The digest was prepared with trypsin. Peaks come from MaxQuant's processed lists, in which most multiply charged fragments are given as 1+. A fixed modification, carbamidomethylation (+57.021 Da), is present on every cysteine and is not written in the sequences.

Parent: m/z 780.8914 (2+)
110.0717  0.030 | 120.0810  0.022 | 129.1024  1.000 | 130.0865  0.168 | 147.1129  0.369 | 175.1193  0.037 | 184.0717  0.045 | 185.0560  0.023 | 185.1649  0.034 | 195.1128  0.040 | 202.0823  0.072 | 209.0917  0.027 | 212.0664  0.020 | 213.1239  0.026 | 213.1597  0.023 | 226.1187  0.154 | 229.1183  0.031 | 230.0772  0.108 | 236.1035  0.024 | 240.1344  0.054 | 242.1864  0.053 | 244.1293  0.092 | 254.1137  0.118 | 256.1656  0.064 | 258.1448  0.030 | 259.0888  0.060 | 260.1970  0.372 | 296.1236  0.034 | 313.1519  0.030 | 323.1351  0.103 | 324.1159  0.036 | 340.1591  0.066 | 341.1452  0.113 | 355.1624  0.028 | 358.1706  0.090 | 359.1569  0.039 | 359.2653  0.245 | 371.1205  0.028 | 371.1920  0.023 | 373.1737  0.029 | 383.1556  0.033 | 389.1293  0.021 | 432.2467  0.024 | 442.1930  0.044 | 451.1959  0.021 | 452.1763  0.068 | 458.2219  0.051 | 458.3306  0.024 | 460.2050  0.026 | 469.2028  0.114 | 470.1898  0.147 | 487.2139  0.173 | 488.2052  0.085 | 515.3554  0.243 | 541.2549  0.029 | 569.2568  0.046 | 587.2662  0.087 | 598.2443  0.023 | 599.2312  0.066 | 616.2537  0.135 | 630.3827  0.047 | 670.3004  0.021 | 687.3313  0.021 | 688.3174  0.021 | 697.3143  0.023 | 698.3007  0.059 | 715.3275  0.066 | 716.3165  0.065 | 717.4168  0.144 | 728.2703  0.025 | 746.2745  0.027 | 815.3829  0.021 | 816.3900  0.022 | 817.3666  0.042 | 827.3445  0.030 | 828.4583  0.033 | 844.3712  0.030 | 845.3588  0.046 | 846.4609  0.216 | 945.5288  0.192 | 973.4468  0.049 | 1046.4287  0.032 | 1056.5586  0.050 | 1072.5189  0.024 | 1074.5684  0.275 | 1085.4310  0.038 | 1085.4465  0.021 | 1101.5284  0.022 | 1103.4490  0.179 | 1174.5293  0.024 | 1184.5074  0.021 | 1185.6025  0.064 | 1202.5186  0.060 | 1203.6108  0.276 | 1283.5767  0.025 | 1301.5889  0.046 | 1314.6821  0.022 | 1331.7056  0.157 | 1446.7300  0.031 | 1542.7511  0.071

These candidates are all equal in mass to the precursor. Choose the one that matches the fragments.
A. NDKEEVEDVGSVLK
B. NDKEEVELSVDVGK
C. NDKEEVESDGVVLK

Answer: C

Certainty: 0.99
Interpreted peaks: y1-H2O = 129.10 | y1-NH3 = 130.09 | y1 = 147.11 | internal-VL-CO = 185.16 | a2 = 202.08 | b2-H2O = 212.07 | internal-VL = 213.16 | internal-EV = 229.12 | b2 = 230.08 | internal-KE-H2O = 240.13 | y2-H2O = 242.19 | internal-DK = 244.13 | internal-GVV = 256.17 | internal-KE = 258.14 | y2 = 260.20 | b3-H2O = 340.16 | b3-NH3 = 341.15 | internal-DKE-H2O = 355.16 | b3 = 358.17 | internal-SDGV = 359.16 | y3 = 359.27 | internal-DGVV = 371.19 | internal-DKE = 373.17 | internal-ESDG = 389.13 | y4 = 458.33 | b4-H2O = 469.20 | b4-NH3 = 470.19 | b4 = 487.21 | y5 = 515.36 | b5-H2O = 598.24 | b5-NH3 = 599.23 | b5 = 616.25 | y6 = 630.38 | a6 = 687.33 | b6-H2O = 697.31 | b6-NH3 = 698.30 | b6 = 715.33 | y7 = 717.42 | b7-NH3 = 827.34 | b7 = 844.37 | y8 = 846.46 | y9 = 945.53 | b9 = 1046.43 | y10-H2O = 1056.56 | y10 = 1074.57 | b10-H2O = 1085.43 | b10 = 1103.45 | a11 = 1174.53 | b11-H2O = 1184.51 | y11-H2O = 1185.60 | b11 = 1202.52 | y11 = 1203.61 | b12-H2O = 1283.58 | b12 = 1301.59 | y12-NH3 = 1314.68 | y12 = 1331.71 | y13 = 1446.73